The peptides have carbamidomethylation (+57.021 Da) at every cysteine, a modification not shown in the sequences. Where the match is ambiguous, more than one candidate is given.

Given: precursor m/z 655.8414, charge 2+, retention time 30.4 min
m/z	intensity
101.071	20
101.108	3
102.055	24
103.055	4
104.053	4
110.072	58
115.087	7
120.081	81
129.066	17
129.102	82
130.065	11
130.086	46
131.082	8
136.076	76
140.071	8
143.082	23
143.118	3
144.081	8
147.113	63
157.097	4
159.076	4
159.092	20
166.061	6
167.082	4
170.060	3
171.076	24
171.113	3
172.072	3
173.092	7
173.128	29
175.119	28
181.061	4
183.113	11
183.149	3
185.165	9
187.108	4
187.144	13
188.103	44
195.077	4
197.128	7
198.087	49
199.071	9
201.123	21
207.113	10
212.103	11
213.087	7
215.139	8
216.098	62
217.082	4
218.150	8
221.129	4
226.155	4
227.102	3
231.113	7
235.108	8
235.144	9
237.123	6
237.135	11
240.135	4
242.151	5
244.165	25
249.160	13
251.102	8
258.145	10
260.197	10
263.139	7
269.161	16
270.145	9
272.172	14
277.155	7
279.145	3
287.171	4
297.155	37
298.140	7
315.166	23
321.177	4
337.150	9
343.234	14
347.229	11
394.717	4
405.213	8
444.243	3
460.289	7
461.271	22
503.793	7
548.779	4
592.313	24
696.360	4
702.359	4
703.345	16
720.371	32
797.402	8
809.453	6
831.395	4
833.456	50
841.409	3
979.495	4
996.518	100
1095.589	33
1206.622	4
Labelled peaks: imm(Q) 101.071, imm(K) 101.108, imm(M) 104.053, y1-H2O 129.102, y1-NH3 130.086, imm(Y) 136.076, y1 147.113, y2 260.197, a3 287.171, b3-H2O 297.155, b3-NH3 298.140, b3 315.166, y3 347.229, internal YLQ 405.213, y4-NH3 444.243, y4 461.271, y5 592.313, y6-NH3 703.345, y6 720.371, y7 833.456, y8-NH3 979.495, y8 996.518
Match: NSLYLQMNSLK, probability 90%
Molecular formula: C57H95N15O18S; Calculated monoisotopic mass: 1309.6700 Da; Intensity explained: 40%; Precursor neutral mass: 1309.668 Da; Order not fixed by the main ion series: N1-L3

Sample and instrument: Taxonomy: Homo sapiens. Sample details: material: blood plasma; clinical group: obesity; extract: undepleted plasma digest. Digestion of the proteins employed trypsin. Peptide fragmentation: HCD.